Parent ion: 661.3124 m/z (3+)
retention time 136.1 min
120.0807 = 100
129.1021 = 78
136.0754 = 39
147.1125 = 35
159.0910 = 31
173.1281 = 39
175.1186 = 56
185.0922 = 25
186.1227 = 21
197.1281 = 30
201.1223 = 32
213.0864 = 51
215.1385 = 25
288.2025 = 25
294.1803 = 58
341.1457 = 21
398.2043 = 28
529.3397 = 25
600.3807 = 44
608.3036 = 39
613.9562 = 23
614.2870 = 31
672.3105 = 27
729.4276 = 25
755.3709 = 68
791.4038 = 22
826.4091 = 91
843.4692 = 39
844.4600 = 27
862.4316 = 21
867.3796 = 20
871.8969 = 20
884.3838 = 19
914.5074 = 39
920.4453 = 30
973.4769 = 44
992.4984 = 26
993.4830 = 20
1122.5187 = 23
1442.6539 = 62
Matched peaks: 120.0807 -> F immonium, 129.1021 -> y1-H2O, 147.1125 -> y1, 294.1803 -> y2, 341.1457 -> int. PEN, 398.2043 -> int. PDGK, 608.3036 -> y5, 613.9562 -> y16+++, 614.2870 -> b11++, 755.3709 -> y6, 826.4091 -> y7, 871.8969 -> y15++, 973.4769 -> y8, 1442.6539 -> y12
Possible identities:
1) (+43.01)-VPDGKPENEFAFNAEFK [firm, 99%]
Modified residues: carbamylation on the N-terminus | Chemical formula: C90H128N22O29 | Calculated monoisotopic mass: 1980.9218 Da | From protein: Inorganic pyrophosphatase (PPA1, Q15181) | Protein's organism: Homo sapiens | Observed mass: 1980.915 Da

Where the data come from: Sample source (organism): Homo sapiens. Experimental condition: run type: fraction series; strain: HEK293; material: cells; dose: 250 µg peptide; fraction: 02. Digested with trypsin. Spectra were acquired by HCD fragmentation.